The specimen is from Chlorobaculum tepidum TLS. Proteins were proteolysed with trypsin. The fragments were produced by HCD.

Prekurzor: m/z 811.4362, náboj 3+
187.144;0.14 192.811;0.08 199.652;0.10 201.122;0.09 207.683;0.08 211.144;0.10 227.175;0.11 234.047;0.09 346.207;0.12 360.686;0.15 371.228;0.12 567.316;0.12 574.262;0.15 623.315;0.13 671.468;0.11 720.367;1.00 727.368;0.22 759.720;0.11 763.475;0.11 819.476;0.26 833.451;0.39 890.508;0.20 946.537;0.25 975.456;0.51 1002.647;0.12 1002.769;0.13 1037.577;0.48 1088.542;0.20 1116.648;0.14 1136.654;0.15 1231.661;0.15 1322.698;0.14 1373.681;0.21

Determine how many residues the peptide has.
Peptide length = 23 residues.

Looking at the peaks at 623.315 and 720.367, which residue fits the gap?
For a gap of 97.052, the match is proline (P), with residue mass 97.053.

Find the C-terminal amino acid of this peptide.
Residue: lysine (K).

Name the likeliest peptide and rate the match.
NLRDIDTM[+15.9949]ILDGLIIPGGYGAAK
Confidence in the match: firm, 99%

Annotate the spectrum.
mz,ion
720.367,y8
975.456,b8
833.451,y9
946.537,y10
727.368,b6
1373.681,b12
1088.542,b9
1231.661,y13
360.686,y8^2
1116.648,y12
623.315,y7
346.207,y4
227.175,internal-IL
211.144,internal-IP
201.122,y2-NH3

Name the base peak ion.
You are looking at y8 at m/z 720.367, which corresponds to the last 8 residues (PGGYGAAK), charge 1+.

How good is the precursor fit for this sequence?
Error in ppm: +3.6 (calculated m/z 811.4333).